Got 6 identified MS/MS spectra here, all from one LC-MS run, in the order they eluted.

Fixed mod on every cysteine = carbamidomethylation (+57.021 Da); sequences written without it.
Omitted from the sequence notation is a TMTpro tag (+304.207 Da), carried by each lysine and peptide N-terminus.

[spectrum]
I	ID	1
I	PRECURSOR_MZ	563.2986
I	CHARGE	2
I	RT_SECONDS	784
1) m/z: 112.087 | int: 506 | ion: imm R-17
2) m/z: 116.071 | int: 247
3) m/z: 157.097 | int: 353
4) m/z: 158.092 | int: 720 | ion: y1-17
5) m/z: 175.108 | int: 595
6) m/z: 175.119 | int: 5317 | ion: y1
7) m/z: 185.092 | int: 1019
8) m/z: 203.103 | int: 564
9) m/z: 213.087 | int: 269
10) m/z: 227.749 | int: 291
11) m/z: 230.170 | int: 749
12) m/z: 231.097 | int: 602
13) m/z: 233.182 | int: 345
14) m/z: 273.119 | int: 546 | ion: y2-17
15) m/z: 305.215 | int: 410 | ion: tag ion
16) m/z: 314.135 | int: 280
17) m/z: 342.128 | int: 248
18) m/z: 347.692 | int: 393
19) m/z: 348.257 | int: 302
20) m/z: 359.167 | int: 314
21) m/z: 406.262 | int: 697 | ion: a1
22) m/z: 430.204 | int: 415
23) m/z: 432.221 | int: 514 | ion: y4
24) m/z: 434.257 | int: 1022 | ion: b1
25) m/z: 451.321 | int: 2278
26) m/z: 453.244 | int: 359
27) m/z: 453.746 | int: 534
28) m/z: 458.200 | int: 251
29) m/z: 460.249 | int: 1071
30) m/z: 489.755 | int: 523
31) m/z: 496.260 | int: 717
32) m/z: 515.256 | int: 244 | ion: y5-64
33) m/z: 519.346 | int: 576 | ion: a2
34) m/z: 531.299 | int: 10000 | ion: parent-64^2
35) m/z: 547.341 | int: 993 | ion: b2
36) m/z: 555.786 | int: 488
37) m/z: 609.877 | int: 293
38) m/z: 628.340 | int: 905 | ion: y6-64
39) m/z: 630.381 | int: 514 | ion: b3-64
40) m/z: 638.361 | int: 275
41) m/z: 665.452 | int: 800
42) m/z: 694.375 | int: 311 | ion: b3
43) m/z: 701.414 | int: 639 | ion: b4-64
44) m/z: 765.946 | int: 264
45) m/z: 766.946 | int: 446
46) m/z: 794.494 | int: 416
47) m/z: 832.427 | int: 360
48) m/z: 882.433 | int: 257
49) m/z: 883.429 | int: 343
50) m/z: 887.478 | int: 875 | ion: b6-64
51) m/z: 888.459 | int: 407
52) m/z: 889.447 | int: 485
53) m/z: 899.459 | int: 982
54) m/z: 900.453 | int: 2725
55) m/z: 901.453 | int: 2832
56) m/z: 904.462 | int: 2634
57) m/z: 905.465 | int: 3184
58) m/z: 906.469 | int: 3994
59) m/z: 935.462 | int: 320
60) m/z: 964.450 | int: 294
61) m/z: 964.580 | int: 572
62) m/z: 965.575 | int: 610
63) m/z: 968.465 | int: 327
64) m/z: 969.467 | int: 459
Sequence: ELM(+15.99)AADR
Certainty: fairly high
Mass error: +0.5 ppm; Stretches of unproven order: A4-D6

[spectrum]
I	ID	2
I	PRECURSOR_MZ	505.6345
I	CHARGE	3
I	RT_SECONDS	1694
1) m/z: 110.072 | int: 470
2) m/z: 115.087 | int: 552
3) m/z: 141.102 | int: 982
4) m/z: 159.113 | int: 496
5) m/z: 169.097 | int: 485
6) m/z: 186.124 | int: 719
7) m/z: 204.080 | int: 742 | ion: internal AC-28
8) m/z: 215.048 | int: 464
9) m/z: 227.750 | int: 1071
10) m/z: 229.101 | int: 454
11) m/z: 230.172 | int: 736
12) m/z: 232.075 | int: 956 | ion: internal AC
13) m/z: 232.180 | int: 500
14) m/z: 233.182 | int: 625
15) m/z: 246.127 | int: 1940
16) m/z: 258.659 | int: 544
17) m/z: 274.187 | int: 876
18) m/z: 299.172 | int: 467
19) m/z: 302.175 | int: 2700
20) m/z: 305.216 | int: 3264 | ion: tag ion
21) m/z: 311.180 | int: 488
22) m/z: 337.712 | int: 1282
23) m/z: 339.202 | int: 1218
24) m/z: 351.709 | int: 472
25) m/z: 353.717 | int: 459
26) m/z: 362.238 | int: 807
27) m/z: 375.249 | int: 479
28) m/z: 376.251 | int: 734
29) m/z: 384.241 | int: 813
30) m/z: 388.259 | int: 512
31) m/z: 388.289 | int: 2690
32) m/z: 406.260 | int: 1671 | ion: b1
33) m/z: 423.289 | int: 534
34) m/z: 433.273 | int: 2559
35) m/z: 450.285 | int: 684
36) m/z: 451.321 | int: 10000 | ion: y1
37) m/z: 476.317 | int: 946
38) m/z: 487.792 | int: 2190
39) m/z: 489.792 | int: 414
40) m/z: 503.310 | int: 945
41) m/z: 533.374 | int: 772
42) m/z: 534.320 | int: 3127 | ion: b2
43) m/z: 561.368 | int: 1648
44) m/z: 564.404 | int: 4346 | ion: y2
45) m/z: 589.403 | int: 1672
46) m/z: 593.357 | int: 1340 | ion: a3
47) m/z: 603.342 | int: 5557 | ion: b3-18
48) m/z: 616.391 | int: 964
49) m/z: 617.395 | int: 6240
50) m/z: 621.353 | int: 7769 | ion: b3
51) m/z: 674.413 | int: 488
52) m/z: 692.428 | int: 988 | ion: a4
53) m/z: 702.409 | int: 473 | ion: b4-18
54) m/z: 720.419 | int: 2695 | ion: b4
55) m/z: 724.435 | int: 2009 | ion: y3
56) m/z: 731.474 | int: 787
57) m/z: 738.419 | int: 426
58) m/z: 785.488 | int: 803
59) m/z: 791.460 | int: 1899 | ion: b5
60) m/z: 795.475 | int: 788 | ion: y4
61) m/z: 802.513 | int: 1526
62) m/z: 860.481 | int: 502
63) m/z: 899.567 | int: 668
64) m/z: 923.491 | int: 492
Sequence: TQSVACIK
Certainty: high
Mass error: +2.2 ppm; Stretches of unproven order: none

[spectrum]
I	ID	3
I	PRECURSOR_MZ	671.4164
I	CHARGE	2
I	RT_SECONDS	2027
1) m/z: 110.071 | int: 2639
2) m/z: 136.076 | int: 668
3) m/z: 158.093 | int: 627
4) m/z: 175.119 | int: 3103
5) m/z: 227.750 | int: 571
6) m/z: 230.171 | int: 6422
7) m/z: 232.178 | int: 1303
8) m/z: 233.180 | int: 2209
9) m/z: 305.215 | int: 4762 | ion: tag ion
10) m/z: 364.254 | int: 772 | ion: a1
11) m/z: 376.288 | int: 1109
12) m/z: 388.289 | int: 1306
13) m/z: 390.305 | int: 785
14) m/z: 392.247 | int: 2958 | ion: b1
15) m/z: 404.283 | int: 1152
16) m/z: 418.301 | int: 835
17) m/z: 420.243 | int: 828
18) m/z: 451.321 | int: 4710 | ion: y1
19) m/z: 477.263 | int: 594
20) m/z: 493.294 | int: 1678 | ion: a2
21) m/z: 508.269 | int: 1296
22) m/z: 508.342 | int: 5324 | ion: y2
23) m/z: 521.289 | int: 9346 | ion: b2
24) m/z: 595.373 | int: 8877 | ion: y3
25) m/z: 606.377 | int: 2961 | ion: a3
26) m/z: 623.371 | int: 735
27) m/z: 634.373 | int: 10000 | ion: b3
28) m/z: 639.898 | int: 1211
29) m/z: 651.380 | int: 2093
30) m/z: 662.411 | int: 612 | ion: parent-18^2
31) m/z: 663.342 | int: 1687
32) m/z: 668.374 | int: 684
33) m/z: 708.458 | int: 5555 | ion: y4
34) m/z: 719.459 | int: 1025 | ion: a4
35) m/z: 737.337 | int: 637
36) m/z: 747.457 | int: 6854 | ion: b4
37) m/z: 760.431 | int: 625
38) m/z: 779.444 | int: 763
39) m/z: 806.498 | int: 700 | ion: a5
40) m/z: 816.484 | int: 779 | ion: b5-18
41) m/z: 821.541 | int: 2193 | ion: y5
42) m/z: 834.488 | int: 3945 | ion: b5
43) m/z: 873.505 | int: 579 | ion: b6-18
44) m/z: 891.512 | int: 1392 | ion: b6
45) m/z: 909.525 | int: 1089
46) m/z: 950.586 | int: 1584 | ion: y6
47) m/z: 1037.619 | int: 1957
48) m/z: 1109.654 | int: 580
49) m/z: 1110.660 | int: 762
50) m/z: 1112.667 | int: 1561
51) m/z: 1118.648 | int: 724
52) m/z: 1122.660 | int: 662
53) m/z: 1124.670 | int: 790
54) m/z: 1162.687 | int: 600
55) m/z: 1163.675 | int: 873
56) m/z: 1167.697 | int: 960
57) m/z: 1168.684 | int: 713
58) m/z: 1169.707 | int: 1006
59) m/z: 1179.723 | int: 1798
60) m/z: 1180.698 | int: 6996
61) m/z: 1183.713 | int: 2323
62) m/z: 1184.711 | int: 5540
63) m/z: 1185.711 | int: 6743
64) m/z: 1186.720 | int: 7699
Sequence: SEILSGK
Certainty: high
Mass error: +1.6 ppm; Stretches of unproven order: none

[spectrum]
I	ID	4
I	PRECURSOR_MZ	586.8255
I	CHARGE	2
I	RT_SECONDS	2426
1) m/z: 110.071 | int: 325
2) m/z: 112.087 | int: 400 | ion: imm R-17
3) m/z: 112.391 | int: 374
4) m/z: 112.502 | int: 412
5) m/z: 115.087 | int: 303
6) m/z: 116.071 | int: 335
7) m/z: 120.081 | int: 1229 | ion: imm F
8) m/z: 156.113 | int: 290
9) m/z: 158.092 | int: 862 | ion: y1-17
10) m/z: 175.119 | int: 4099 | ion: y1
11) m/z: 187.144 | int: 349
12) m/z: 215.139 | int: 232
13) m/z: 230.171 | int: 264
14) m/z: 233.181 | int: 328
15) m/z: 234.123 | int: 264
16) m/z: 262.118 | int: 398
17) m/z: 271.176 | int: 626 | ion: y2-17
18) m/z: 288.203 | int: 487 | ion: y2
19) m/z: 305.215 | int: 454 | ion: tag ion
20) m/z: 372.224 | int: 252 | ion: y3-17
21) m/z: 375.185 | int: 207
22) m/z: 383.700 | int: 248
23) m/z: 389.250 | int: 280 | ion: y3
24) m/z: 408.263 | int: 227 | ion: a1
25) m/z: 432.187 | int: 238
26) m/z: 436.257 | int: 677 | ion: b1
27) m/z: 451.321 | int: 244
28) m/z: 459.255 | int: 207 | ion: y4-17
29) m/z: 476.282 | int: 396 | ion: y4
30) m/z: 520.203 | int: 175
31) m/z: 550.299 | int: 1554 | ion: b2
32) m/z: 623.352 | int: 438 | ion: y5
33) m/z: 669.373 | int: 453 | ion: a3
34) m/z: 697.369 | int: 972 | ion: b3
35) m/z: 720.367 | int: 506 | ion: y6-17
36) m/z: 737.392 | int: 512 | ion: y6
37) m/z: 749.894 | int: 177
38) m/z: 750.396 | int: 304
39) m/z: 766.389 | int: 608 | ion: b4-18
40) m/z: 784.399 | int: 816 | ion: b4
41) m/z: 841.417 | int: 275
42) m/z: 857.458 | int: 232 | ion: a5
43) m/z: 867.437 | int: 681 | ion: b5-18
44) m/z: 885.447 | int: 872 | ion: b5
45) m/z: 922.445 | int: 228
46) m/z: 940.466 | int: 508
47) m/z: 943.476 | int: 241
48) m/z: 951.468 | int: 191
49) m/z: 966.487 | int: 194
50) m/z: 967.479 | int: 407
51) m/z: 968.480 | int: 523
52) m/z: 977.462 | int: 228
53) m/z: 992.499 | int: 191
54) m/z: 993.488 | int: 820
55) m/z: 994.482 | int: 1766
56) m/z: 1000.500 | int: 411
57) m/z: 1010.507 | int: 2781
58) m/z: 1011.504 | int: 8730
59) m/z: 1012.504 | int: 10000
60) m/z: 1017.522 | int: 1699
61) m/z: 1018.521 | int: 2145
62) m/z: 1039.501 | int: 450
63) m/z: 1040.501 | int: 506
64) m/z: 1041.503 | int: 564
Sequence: MNFSTLR
Certainty: high
Mass error: +1.7 ppm; Stretches of unproven order: none

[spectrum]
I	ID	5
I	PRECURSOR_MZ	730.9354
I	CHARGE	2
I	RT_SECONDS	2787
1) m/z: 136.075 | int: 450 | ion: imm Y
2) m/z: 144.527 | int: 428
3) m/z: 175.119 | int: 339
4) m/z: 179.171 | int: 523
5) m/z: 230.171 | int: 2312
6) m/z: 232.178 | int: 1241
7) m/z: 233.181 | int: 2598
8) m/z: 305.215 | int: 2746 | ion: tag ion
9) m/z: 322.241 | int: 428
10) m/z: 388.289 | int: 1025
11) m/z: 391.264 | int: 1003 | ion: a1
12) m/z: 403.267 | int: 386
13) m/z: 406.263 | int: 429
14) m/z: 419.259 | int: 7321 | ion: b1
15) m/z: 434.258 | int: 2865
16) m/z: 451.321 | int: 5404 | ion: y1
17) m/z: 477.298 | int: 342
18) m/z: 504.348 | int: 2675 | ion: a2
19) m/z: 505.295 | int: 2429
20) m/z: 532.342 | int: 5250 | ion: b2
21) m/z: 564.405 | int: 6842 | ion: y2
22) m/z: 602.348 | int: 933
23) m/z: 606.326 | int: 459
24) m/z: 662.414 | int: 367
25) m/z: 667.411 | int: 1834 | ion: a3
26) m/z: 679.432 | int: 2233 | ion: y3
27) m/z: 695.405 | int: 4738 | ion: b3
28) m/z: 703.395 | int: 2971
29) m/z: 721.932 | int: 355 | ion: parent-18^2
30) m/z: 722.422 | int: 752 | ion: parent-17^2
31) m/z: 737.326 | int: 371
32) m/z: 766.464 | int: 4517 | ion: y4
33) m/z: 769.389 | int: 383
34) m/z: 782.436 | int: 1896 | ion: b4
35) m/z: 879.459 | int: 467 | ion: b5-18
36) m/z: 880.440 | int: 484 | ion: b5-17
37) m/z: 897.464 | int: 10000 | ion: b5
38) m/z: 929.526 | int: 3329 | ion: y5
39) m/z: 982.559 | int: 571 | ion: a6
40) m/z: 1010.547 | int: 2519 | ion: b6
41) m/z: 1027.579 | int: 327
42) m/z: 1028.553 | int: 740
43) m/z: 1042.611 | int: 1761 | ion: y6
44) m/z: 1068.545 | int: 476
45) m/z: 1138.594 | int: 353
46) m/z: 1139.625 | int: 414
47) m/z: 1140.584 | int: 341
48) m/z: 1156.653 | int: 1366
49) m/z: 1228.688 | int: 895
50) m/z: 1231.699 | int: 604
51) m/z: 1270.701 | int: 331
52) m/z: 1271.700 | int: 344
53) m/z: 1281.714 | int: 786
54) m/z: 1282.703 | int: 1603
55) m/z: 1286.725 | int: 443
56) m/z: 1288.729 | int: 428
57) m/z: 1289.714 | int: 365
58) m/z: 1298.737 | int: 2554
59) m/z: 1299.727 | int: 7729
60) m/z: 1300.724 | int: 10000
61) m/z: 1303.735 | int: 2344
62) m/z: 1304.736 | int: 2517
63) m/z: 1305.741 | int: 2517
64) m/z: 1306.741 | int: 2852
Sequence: NLYSDLK
Certainty: high
Mass error: +2.1 ppm; Stretches of unproven order: none

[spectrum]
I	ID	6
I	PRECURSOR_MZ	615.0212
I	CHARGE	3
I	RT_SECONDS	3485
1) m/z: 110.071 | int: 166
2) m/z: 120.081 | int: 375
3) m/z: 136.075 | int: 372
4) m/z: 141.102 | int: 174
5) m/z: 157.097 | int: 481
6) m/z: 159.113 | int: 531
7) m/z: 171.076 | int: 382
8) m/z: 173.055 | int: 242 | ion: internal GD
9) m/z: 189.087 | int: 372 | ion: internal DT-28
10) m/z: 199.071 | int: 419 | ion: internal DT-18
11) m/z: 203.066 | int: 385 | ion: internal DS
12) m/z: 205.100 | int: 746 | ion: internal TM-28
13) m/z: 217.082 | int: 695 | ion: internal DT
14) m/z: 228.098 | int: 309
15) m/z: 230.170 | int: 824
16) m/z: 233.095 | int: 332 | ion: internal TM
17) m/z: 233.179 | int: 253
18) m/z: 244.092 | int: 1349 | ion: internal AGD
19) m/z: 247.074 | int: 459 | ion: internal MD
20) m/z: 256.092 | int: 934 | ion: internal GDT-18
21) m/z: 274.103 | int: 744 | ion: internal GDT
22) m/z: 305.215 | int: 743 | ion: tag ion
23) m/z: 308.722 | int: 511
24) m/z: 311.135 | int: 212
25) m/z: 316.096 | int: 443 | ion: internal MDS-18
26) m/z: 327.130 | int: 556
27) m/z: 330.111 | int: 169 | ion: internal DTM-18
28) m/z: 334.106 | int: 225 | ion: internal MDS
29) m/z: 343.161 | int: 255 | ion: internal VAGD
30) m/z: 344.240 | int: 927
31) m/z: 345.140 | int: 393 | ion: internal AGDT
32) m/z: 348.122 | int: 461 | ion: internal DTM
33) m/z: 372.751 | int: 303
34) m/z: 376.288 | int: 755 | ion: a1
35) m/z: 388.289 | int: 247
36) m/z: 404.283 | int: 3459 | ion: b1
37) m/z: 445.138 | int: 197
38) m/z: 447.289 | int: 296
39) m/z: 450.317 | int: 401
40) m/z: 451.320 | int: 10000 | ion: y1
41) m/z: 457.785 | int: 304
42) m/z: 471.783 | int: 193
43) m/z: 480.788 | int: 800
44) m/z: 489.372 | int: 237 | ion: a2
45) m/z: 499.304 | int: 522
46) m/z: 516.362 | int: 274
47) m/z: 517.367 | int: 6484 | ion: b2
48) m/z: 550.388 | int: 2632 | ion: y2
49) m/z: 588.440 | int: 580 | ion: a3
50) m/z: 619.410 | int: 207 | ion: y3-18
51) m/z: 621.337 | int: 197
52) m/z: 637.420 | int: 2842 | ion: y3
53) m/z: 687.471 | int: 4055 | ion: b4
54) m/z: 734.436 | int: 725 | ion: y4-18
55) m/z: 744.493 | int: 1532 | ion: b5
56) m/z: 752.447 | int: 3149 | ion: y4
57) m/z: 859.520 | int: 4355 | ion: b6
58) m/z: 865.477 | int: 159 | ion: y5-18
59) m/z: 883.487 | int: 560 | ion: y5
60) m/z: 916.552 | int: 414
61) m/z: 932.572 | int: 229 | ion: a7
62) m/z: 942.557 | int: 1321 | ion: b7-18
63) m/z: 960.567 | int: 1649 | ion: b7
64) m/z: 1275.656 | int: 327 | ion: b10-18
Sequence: VLVAGDTMDSVK
Certainty: high
Mass error: -0.0 ppm; Stretches of unproven order: V3-A4

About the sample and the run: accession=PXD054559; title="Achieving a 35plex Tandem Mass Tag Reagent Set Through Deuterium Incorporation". Source organism: Homo sapiens. The sample: material: cells. The sample was digested using trypsin. These are HCD spectra.